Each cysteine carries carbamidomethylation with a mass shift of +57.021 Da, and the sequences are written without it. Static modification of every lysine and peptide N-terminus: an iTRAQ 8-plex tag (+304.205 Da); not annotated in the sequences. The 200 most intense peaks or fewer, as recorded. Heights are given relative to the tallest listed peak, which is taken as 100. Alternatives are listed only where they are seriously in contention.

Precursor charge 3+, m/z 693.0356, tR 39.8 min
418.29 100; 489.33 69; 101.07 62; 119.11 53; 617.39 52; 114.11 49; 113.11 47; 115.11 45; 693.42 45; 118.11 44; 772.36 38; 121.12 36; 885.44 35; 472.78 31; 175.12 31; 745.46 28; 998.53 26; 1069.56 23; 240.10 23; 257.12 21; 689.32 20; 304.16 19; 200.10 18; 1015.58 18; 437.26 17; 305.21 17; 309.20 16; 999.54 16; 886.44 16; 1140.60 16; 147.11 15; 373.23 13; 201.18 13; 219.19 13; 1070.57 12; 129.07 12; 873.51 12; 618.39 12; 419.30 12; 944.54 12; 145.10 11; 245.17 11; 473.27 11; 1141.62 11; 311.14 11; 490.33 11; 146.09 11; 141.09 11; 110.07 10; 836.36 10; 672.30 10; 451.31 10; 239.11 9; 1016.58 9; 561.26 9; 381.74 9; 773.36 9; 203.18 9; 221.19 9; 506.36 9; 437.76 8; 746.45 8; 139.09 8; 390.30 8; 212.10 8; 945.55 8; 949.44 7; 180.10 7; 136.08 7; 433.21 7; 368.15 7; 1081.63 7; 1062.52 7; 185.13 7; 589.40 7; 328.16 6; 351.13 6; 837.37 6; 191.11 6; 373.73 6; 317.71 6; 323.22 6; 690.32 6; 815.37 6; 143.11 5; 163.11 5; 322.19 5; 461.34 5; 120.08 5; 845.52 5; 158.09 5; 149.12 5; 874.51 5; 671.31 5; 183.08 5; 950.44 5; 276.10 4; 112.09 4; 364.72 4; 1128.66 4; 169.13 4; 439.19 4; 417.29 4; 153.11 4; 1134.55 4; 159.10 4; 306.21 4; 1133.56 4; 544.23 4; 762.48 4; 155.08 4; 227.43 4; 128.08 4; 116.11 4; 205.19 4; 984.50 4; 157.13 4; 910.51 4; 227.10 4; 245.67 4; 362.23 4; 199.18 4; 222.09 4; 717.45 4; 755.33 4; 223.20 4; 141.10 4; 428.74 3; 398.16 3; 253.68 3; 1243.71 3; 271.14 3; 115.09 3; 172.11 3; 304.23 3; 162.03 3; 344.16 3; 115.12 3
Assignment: LAQQQAALLM[Oxidation]QQEER
Assignment confidence: 99%
Mods: oxidation on M10
Theoretical neutral mass: 2076.0940 Da
Explained intensity: 62%
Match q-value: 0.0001
Residues whose order the peaks leave open: none
Marked peaks:
mz,ion
101.07,Q immonium
112.09,R-NH3 immonium
113.11,reporter ion
114.11,reporter ion
115.11,reporter ion
115.12,reporter ion
116.11,reporter ion
118.11,reporter ion
119.11,reporter ion
121.12,reporter ion
158.09,y(1)-NH3
175.12,y(1)
304.16,y(2)
328.16,int AQQ
390.30,a(1)
418.29,b(1)
419.30,b(1) 13C
433.21,y(3)
461.34,a(2)
489.33,b(2)
490.33,b(2) 13C
544.23,y(4)-NH3
561.26,y(4)
589.40,a(3)
617.39,b(3)
618.39,b(3) 13C
671.31,y(5)-H2O
672.30,y(5)-NH3
689.32,y(5)
690.32,y(5) 13C
717.45,a(4)
745.46,b(4)
772.36,y(6)-CH4SO
773.36,y(6)-CH4SO 13C
836.36,y(6)
837.37,y(6) 13C
845.52,a(5)
873.51,b(5)
874.51,b(5) 13C
885.44,y(7)-CH4SO
886.44,y(7)-CH4SO 13C
944.54,b(6)
945.55,b(6) 13C
949.44,y(7)
998.53,y(8)-CH4SO
999.54,y(8)-CH4SO 13C
1015.58,b(7)
1016.58,b(7) 13C
1062.52,y(8)
1069.56,y(9)-CH4SO
1070.57,y(9)-CH4SO 13C
1128.66,b(8)
1133.56,y(9)
1140.60,y(10)-CH4SO
1141.62,y(10)-CH4SO 13C

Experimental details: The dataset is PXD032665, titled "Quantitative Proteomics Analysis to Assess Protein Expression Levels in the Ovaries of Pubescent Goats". Sample origin: Capra hircus. Sample conditions: strain: Anhui white goat; material: ovary; itraq mix: prepubertal and pubertal ovaries. Digest: trypsin. Spectra from Q Exactive HF.